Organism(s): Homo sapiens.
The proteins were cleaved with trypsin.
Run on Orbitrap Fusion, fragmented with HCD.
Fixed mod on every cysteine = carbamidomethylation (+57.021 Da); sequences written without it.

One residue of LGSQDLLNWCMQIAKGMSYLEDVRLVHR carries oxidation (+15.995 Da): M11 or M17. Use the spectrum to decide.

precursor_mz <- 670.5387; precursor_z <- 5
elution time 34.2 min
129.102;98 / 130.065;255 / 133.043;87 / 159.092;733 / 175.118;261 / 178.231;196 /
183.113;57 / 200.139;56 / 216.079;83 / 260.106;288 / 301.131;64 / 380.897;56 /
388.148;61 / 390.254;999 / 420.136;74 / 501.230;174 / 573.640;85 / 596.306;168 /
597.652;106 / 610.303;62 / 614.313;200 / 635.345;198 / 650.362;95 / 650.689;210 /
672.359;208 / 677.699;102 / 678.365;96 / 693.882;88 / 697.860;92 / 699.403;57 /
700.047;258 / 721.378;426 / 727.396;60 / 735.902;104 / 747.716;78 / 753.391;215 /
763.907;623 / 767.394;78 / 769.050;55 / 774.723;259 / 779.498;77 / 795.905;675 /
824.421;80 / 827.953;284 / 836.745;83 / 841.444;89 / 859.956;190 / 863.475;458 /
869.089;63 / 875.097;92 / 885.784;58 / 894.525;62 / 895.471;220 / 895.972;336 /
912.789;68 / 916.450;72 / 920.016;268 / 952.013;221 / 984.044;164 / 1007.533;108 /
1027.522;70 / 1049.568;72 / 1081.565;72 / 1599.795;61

LGSQDLLNWCMQIAKGM(ox)SYLEDVRLVHR, modified at M17. A modification at M17 accounts for y13 2+ at 795.905, y15 2+ at 895.471 and y16 2+ at 952.013, whereas one at M11 does not.

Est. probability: 0.99
Assigned peaks: imm. C(cam) = 133.043; imm. W = 159.092; y1 = 175.118; internal-AK = 200.139; internal-MQ = 260.106; internal-NW = 301.131; internal-GSQD = 388.148; y6 2+ = 390.254; internal-CMQ = 420.136; b5 = 501.230; y14 3+ = 573.640; b6-H2O = 596.306; b6 = 614.313; y10 2+ = 650.362; y17 3+ = 677.699; y11 2+ = 693.882; a7 = 699.403; y18 3+ = 721.378; b7 = 727.396; y13-CH4SO 2+ = 763.907; y12 2+ = 767.394; y19 3+ = 774.723; y6 = 779.498; y13 2+ = 795.905; b8-NH3 = 824.421; y14-CH4SO 2+ = 827.953; y20 3+ = 836.745; b8 = 841.444; y14 2+ = 859.956; y15-CH4SO 2+ = 863.475; y7 = 894.525; y15 2+ = 895.471; y15 2+ isotope = 895.972; y16-CH4SO 2+ = 920.016; y16 2+ = 952.013; y17-NH3 2+ = 1007.533; b9 = 1027.522; y18-CH4SO 2+ = 1049.568; y18 2+ = 1081.565